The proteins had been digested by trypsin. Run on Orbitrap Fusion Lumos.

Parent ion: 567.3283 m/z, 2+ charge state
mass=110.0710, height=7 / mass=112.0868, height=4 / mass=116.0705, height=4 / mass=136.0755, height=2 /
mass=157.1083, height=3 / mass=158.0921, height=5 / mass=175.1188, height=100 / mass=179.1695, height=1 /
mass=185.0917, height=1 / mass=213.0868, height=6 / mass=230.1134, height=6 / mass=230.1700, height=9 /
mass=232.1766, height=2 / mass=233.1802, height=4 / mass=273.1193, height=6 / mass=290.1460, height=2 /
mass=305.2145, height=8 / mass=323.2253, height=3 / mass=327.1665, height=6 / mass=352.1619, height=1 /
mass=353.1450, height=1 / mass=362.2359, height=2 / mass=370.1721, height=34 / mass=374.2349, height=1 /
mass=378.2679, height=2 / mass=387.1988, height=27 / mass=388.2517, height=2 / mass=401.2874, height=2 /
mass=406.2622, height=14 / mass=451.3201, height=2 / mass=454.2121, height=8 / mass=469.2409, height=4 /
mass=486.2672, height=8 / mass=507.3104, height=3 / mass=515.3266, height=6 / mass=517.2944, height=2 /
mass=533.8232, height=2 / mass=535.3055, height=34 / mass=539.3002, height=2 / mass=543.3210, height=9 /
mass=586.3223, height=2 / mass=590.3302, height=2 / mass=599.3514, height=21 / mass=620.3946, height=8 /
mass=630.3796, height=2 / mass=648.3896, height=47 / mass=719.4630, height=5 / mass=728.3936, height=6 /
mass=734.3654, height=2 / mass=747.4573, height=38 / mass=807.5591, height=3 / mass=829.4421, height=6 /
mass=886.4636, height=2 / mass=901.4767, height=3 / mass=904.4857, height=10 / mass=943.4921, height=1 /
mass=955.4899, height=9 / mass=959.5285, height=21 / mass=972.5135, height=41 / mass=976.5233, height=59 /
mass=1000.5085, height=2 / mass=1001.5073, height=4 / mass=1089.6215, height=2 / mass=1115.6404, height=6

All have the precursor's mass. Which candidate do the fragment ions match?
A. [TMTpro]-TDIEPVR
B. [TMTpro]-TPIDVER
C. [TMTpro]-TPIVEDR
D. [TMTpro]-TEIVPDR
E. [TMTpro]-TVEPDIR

D, [TMTpro]-TEIVPDR.

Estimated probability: 99%
Peak labels: 112.0868 -> Imm-R-17, 157.1083 -> y1-18, 158.0921 -> y1-17, 175.1188 -> y1, 185.0917 -> int(PD-28), 213.0868 -> int(PD), 273.1193 -> y2-17, 290.1460 -> y2, 305.2145 -> intact tag, 370.1721 -> y3-17, 378.2679 -> a1, 387.1988 -> y3, 406.2622 -> b1, 469.2409 -> y4-17, 486.2672 -> y4, 507.3104 -> a2, 517.2944 -> b2-18, 535.3055 -> b2, 599.3514 -> y5, 620.3946 -> a3, 630.3796 -> b3-18, 648.3896 -> b3, 719.4630 -> a4, 728.3936 -> y6, 747.4573 -> b4, 959.5285 -> b6